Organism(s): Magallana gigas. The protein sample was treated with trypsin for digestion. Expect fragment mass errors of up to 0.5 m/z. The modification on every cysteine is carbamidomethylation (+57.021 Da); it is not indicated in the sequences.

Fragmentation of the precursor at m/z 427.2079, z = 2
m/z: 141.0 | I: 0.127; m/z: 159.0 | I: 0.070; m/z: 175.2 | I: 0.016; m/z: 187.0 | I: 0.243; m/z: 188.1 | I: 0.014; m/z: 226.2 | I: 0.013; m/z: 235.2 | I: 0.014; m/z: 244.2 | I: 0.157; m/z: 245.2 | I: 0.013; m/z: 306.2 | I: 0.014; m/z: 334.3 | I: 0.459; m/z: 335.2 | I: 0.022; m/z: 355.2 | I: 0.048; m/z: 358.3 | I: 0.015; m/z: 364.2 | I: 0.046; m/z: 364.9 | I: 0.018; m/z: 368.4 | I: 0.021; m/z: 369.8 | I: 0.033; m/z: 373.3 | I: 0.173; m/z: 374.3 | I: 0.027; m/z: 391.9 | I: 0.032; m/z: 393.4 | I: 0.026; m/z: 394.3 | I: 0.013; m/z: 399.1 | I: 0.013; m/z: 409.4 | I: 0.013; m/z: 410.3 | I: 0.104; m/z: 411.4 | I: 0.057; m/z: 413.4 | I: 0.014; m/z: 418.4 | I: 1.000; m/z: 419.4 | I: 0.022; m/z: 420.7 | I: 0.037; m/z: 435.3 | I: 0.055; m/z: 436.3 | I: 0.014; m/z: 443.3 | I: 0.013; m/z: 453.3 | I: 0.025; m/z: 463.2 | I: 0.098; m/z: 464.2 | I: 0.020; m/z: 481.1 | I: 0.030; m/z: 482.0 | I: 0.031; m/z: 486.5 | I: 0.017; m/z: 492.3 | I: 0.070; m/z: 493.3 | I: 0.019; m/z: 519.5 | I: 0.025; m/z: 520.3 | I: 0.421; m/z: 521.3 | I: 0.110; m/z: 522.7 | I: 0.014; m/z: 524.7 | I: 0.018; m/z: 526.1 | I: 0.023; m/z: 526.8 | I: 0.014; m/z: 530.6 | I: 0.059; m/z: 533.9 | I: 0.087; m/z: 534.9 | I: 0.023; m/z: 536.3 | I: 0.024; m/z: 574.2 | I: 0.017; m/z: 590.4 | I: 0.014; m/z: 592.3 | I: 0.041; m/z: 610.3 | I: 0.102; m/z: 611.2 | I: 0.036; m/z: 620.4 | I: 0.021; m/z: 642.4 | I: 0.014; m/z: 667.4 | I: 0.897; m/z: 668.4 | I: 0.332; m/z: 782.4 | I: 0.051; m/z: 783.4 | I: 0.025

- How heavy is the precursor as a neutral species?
  The expression (m/z − 1.00728) × 2 evaluates to 852.401 Da.

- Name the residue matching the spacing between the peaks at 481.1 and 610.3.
  The observed gap, 129.2, agrees with the residue mass of glutamate (E), 129.0.

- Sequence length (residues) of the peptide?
  The peptide is 7 residues long.

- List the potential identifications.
  #1 ADFFEPK, probability 0.99

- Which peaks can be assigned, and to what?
  418.4 precursor-18(2+); 667.4 y5; 334.3 y5(2+); 520.3 y4; 668.4 y5 iso1; 187.0 b2; 373.3 y3; 244.2 y2; 521.3 y4 iso1; 610.3 b5; 463.2 b4-18; 159.0 a2; 782.4 y6; 355.2 y3-18; 592.3 b5-18; 611.2 b5 iso1; 481.1 b4; 374.3 y3 iso1; 783.4 y6 iso1; 464.2 b4-18 iso1

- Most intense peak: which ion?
  Peak at m/z 418.4, assigned precursor-18(2+): the whole peptide after loss of water.

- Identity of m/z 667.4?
  It is y5 at m/z 667.4: the last 5 residues (FFEPK), charge 1+.

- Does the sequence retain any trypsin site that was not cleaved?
  None.